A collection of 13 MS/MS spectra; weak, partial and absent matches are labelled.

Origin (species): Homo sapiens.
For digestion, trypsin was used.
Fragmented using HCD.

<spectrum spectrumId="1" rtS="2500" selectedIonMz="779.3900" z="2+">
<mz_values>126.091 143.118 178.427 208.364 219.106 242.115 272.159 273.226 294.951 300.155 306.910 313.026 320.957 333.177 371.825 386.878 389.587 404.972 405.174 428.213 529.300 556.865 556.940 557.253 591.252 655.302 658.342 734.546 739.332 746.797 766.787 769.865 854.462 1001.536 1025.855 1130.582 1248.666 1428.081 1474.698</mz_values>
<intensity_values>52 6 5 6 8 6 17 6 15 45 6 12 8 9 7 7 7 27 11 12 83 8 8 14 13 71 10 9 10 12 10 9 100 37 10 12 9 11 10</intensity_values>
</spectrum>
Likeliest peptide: (ac)-KEQEFPVEPVGEK
ID confidence: 95%
What each peak is: a1 at 143.118, a2 at 272.159, b2 at 300.155, y3 at 333.177, internal QEF at 405.174, b3 at 428.213, y5 at 529.300, b4 at 557.253, y6 at 658.342, y8 at 854.462, y9 at 1001.536, y10 at 1130.582

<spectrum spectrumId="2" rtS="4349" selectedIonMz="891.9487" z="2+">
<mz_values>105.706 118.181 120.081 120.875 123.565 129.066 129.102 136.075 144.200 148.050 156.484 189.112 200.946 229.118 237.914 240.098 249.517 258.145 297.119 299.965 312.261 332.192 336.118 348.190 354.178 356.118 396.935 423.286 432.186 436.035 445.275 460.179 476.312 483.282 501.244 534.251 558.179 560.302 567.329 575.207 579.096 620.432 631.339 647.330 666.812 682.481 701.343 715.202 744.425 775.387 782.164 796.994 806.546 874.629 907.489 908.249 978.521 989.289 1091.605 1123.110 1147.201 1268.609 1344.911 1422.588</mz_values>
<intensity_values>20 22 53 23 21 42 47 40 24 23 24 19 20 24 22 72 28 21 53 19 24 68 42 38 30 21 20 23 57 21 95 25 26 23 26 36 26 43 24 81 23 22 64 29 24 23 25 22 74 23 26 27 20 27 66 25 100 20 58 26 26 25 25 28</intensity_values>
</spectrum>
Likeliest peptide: EQGYDVIAYLAN(deam)IGQK
ID confidence: 99%
What each peak is: y1-H2O at 129.102, immonium Y at 136.075, b2-H2O at 240.098, y2-NH3 at 258.145, b3-H2O at 297.119, y3 at 332.192, internal GYD at 336.118, internal IAY at 348.190, y4 at 445.275, b4-H2O at 460.179, y5 at 560.302, b5-H2O at 575.207, y6 at 631.339, y7 at 744.425, y8 at 907.489, y9 at 978.521, y10 at 1091.605

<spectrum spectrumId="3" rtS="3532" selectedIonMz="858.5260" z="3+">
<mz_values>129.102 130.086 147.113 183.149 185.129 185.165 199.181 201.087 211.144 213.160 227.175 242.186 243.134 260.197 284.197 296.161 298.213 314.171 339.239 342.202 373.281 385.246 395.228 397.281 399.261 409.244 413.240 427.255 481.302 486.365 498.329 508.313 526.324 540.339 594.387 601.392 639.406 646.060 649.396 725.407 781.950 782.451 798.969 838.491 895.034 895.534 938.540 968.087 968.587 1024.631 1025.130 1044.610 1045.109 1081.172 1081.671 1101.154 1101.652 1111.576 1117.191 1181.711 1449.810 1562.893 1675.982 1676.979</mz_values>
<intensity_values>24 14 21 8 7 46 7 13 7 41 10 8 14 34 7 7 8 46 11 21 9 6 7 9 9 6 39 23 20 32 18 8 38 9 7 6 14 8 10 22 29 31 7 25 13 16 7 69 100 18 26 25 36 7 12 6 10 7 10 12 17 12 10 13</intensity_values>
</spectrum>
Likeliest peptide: VLEALLPLKGLEERVAAAVDLIIK
ID confidence: 99%
What each peak is: y1-H2O at 129.102, y1-NH3 at 130.086, y1 at 147.113, internal LP-CO at 183.149, internal AL at 185.129, a2 at 185.165, internal LL-CO at 199.181, internal EA at 201.087, internal LP at 211.144, b2 at 213.160, internal LL at 227.175, y2-H2O at 242.186, internal LE at 243.134, y2 at 260.197, internal LEA-H2O at 296.161, internal ALL at 298.213, internal LEA at 314.171, internal PLK at 339.239, b3 at 342.202, y3 at 373.281, a4 at 385.246, b4-H2O at 395.228, b4 at 413.240, internal LEAL at 427.255, y4 at 486.365, a5 at 498.329, b5-H2O at 508.313, b5 at 526.324, y5 at 601.392, b6 at 639.406, y12++ at 649.396, y15++ at 798.969, y18++ at 968.087, y18++ 13C at 968.587, y19++ at 1024.631, y19++ 13C at 1025.130, b20++ at 1044.610, b20++ 13C at 1045.109, y20++ at 1081.172, y20++ 13C at 1081.671, b21++ at 1101.154, b21++ 13C at 1101.652

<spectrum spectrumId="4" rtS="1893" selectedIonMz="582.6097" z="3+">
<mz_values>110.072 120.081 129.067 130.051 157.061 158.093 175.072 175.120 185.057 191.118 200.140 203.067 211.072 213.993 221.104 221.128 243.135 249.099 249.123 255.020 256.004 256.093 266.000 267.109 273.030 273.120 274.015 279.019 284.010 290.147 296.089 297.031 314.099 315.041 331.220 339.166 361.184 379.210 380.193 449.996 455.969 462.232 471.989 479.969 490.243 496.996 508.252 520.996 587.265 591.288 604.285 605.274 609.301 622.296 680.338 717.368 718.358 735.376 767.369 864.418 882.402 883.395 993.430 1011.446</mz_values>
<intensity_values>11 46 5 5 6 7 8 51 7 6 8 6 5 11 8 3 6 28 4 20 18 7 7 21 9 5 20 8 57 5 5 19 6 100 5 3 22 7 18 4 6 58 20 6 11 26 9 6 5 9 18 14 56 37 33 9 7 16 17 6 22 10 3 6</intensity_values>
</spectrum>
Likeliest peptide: EHLQNLEN(deam)SAFTADR
ID confidence: 99%
What each peak is: immonium H at 110.072, immonium F at 120.081, y1-NH3 at 158.093, internal N(deam)S-CO at 175.072, y1 at 175.120, internal N(deam)S-H2O at 185.057, internal N(deam)S at 203.067, internal FT-CO at 221.128, internal LE at 243.135, b2-H2O at 249.099, internal FT at 249.123, b2 at 267.109, y2-NH3 at 273.120, y2 at 290.147, y3 at 361.184, internal HLQ at 379.210, b3 at 380.193, y4 at 462.232, b4-H2O at 490.243, b4 at 508.252, y5-H2O at 591.288, b5-H2O at 604.285, b5-NH3 at 605.274, y5 at 609.301, b5 at 622.296, y6 at 680.338, b6-H2O at 717.368, b6-NH3 at 718.358, b6 at 735.376, y7 at 767.369, b7 at 864.418, y8 at 882.402, y9-H2O at 993.430, y9 at 1011.446

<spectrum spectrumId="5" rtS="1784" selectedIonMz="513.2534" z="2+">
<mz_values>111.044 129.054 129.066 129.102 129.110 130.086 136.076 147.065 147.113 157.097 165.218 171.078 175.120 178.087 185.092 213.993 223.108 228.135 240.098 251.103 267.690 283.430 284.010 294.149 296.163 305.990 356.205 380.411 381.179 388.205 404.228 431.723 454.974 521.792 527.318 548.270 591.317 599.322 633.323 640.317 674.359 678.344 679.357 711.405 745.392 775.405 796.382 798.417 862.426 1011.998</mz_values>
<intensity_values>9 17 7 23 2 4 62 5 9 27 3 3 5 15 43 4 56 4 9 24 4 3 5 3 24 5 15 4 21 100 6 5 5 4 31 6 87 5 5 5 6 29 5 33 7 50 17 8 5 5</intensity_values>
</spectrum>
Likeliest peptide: YSPSPLSM(ox)K
ID confidence: 99%
What each peak is: y1-H2O at 129.102, y1-NH3 at 130.086, immonium Y at 136.076, y1 at 147.113, internal SP-CO at 157.097, internal SP at 185.092, a2 at 223.108, b2 at 251.103, y2 at 294.149, y5++ at 296.163, y7-CH4SO++ at 356.205, y3 at 381.179, y7++ at 388.205, y8++ at 431.723, y5-CH4SO at 527.318, y5 at 591.317, y6 at 678.344, y7-CH4SO at 711.405, y7 at 775.405, y8 at 862.426

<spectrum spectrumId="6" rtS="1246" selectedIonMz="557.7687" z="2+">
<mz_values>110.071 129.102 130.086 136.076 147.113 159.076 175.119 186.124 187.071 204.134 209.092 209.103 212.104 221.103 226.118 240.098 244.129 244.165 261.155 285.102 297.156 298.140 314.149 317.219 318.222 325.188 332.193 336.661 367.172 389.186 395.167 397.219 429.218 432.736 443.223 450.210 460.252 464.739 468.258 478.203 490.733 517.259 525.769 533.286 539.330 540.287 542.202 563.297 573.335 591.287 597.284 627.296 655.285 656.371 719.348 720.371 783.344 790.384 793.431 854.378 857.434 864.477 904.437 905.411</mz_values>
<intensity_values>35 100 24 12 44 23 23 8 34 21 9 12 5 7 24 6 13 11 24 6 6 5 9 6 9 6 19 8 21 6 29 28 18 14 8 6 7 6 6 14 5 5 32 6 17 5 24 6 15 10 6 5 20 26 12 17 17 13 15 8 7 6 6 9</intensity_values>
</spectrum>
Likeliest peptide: DAAHM(ox)LQANK
ID confidence: 99%
What each peak is: immonium H at 110.071, y1-H2O at 129.102, y1-NH3 at 130.086, y1 at 147.113, a2 at 159.076, b2 at 187.071, internal AH at 209.103, b3-H2O at 240.098, y2-NH3 at 244.129, y2 at 261.155, internal HM(ox) at 285.102, y3 at 332.193, a4 at 367.172, internal M(ox)LQ at 389.186, b4 at 395.167, y7-CH4SO++ at 397.219, y7++ at 429.218, y8-CH4SO++ at 432.736, y4-NH3 at 443.223, y4 at 460.252, y8++ at 464.739, b5-CH4SO at 478.203, prec-CH4SO++ at 525.769, b5 at 542.202, y5 at 573.335, b6-CH4SO at 591.287, a6 at 627.296, b6 at 655.285, y6-CH4SO at 656.371, b7-CH4SO at 719.348, y6 at 720.371, b7 at 783.344, b8-CH4SO at 790.384, y7-CH4SO at 793.431, b8 at 854.378, y7 at 857.434

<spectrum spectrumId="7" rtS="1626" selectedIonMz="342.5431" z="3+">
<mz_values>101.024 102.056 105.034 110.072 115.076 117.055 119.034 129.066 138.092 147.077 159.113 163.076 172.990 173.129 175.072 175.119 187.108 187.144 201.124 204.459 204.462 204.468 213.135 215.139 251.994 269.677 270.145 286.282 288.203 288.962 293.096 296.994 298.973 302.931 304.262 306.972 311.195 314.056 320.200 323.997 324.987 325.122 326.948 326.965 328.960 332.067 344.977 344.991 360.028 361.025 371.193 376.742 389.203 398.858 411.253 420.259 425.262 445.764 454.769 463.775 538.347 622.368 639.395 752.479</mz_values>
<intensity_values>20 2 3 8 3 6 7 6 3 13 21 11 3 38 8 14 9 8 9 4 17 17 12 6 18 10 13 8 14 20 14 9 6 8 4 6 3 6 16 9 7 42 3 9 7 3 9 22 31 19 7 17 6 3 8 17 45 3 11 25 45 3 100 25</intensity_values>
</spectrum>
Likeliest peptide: VSSLTLHLR
ID confidence: 99%
What each peak is: immonium H at 110.072, internal SS-CO at 147.077, a2 at 159.113, internal SL-CO at 173.129, internal SS at 175.072, y1 at 175.119, b2 at 187.108, internal LT-CO at 187.144, internal SL at 201.124, y3++ at 213.135, internal LT at 215.139, y4++ at 269.677, y2 at 288.203, y5-H2O++ at 311.195, y5++ at 320.200, y6++ at 376.742, internal SSLT at 389.203, y7-H2O++ at 411.253, y7++ at 420.259, y3 at 425.262, y8-H2O++ at 454.769, y8++ at 463.775, y4 at 538.347, y5-NH3 at 622.368, y5 at 639.395, y6 at 752.479

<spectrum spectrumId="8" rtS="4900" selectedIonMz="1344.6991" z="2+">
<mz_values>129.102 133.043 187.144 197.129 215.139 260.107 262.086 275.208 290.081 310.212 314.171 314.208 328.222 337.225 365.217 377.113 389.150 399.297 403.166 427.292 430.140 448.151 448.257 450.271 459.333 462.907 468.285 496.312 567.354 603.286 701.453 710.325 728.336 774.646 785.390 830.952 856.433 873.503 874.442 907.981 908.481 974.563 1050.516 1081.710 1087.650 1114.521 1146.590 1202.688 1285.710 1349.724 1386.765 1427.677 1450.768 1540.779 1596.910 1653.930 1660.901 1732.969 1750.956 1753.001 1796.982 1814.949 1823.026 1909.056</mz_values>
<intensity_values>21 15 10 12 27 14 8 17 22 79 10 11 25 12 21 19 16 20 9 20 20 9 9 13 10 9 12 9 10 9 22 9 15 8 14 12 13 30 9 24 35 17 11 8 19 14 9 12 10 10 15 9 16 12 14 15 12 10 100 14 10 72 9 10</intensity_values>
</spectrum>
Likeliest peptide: LTLVC(cam)ESAPGPITM(ox)DLTGDLEALKK
ID confidence: 99%
What each peak is: y1-H2O at 129.102, immonium C(cam) at 133.043, a2 at 187.144, b2-H2O at 197.129, b2 at 215.139, internal VC(cam) at 260.107, internal C(cam)E-CO at 262.086, y2 at 275.208, internal C(cam)E at 290.081, b3-H2O at 310.212, internal LEA at 314.171, internal TLV at 314.208, b3 at 328.222, internal PGPI at 365.217, internal C(cam)ES at 377.113, internal VC(cam)E at 389.150, a4 at 399.297, b4 at 427.292, internal C(cam)ESA at 448.151, y4 at 459.333, y6 at 701.453, b7-H2O at 785.390, y15++ at 830.952, b8-H2O at 856.433, y8 at 873.503, b8 at 874.442, y17++ at 907.981, y17++ 13C at 908.481, y9 at 974.563, y10 at 1087.650, y11 at 1202.688, y12-CH4SO at 1285.710, y12 at 1349.724, y13 at 1450.768, y15 at 1660.901, y17-H2O at 1796.982, y17 at 1814.949

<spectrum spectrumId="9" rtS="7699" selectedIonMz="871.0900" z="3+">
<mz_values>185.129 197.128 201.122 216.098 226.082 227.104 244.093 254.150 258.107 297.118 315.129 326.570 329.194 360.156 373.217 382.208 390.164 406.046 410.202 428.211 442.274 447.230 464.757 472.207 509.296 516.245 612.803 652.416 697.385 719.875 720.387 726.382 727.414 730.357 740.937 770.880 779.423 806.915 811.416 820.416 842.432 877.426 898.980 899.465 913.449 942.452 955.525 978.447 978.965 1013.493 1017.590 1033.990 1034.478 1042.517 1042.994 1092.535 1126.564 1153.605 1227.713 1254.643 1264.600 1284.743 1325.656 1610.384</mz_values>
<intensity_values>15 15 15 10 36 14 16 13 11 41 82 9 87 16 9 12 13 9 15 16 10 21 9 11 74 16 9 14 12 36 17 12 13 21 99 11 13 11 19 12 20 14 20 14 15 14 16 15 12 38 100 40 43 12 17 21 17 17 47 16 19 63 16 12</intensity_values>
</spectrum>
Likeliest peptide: ENALVQMADAN(deam)QAQLAMNHLSGQR
ID confidence: 25%
Alternatives: ENALVQMADANQAQLAMNHLSGQR with an M+1 precursor (prob. 25%); ENALVQMADANQ(deam)AQLAMNHLSGQR (prob. 20%); ENALVQ(deam)MADANQAQLAMNHLSGQR (prob. 15%)
What each peak is under the best match: a2 at 216.098, b2-H2O at 226.082, b2 at 244.093, internal ADA at 258.107, b3-H2O at 297.118, b3 at 315.129, b4-H2O at 410.202, b4 at 428.211, y4 at 447.230, y6 at 697.385, y7 at 811.416, y15++ at 820.416, y17++ at 913.449, y8 at 942.452, y18++ at 978.965, y9 at 1013.493, y19-H2O++ at 1033.990, y19-NH3++ at 1034.478, y19++ at 1042.994, y20++ at 1092.535, y10 at 1126.564, y11 at 1254.643, y12 at 1325.656
Likely co-fragmented peptide: FDPVGPLPGPNPILPGR (2+), giving y3 at 329.194, b3 at 360.156, y4 at 442.274, b5 at 516.245, y6 at 652.416, b7 at 726.382, y10 at 1017.590, y13 at 1284.743

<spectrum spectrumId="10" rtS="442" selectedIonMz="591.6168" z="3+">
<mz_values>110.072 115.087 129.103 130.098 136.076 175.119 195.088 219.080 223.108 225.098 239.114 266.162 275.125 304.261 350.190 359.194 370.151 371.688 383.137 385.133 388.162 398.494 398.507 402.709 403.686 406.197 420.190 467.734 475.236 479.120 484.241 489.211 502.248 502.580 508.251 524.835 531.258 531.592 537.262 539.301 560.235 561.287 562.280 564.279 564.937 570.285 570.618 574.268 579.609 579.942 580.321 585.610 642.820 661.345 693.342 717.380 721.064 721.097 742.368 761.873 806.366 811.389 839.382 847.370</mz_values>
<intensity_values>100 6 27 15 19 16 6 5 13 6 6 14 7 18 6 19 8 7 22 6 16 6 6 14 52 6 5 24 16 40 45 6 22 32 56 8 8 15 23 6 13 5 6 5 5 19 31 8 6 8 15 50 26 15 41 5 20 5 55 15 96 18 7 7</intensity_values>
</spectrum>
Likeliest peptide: YSHTVNHKPM(ox)VC(cam)QR
ID confidence: 99%
What each peak is: immonium H at 110.072, immonium Y at 136.076, y1 at 175.119, a2 at 223.108, internal SH at 225.098, internal HT at 239.114, internal HK at 266.162, b3-H2O at 370.151, y6-CH4SO++ at 371.688, b3 at 388.162, y6++ at 403.686, b7++ at 420.190, y7++ at 467.734, b8-H2O++ at 475.236, b8++ at 484.241, b4 at 489.211, y12+++ at 508.251, y13+++ at 537.262, y4 at 562.280, prec-CH4SO+++ at 570.285, prec-CH4SO+++ 13C at 570.618, prec-H2O+++ at 585.610, y10++ at 642.820, y11-CH4SO++ at 661.345, y11++ at 693.342, y6-CH4SO at 742.368, y12++ at 761.873, y6 at 806.366, a7 at 811.389, b7 at 839.382

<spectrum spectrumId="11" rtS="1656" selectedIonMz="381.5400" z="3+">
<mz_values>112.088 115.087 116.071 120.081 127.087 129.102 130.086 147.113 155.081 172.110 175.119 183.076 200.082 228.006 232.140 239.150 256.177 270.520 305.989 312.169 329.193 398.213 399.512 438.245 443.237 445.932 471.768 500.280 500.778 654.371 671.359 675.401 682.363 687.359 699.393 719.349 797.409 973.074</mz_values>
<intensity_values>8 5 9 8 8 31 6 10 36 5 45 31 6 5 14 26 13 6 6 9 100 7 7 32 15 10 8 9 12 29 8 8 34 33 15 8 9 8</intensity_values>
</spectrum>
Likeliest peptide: (ac)-TGVRPFNPGR
ID confidence: 99%
What each peak is: immonium R-NH3 at 112.088, a1 at 116.071, immonium F at 120.081, internal PG-CO at 127.087, internal PG at 155.081, y1 at 175.119, b2-H2O at 183.076, y2 at 232.140, internal VR at 256.177, y3-NH3 at 312.169, y3 at 329.193, b4-H2O at 438.245, y4 at 443.237, y8++ at 471.768, y9++ at 500.280, b6-H2O at 682.363, y6 at 687.359

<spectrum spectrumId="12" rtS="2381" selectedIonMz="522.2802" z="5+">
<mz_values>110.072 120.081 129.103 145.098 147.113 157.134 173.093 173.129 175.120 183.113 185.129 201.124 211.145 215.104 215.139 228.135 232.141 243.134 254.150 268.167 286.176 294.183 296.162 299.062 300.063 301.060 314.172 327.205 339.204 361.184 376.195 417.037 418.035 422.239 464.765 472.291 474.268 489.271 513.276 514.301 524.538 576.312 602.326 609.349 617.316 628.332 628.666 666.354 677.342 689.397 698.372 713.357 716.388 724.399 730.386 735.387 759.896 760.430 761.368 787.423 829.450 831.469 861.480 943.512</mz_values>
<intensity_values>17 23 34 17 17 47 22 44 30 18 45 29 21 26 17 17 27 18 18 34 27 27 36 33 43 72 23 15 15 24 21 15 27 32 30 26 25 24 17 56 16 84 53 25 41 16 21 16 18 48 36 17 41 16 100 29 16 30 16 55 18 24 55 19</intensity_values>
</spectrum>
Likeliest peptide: VTAIEPIIN(deam)HGGASASTQHLHPSLR
ID confidence: 85%
Alternatives: another sequence or form (prob. 15%)
What each peak is: immonium H at 110.072, a2 at 173.129, y1 at 175.120, b2-H2O at 183.113, b2 at 201.124, y4-NH3++ at 228.135, b3-H2O at 254.150, y4 at 472.291, b12++ at 602.326, y5 at 609.349, y19+++ at 666.354, y15++ at 759.896

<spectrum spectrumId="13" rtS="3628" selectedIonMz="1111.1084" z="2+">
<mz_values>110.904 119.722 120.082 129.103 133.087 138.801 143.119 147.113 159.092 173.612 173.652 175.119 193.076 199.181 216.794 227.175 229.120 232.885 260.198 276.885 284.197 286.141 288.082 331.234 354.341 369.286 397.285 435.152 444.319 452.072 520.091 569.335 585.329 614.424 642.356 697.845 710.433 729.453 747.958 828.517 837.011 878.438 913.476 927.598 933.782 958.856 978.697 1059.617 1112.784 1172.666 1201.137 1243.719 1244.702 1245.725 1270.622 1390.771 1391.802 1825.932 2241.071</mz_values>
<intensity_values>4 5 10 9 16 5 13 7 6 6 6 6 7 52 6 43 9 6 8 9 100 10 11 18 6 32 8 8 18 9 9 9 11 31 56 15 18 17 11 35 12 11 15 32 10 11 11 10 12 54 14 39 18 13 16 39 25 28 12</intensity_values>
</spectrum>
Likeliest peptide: IIGIN(deam)GDFFANMVVDAVLAIK
ID confidence: 98%
What each peak is: immonium F at 120.082, y1-H2O at 129.103, y1 at 147.113, a2 at 199.181, b2 at 227.175, internal IN(deam) at 229.120, y2 at 260.198, b3 at 284.197, internal GIN(deam) at 286.141, internal N(deam)GD at 288.082, y3 at 331.234, a4 at 369.286, b4 at 397.285, internal N(deam)GDF at 435.152, y4 at 444.319, b6 at 569.335, y6 at 614.424, y7 at 729.453, y8 at 828.517, y9 at 927.598, y11 at 1172.666, y12 at 1243.719, y13 at 1390.771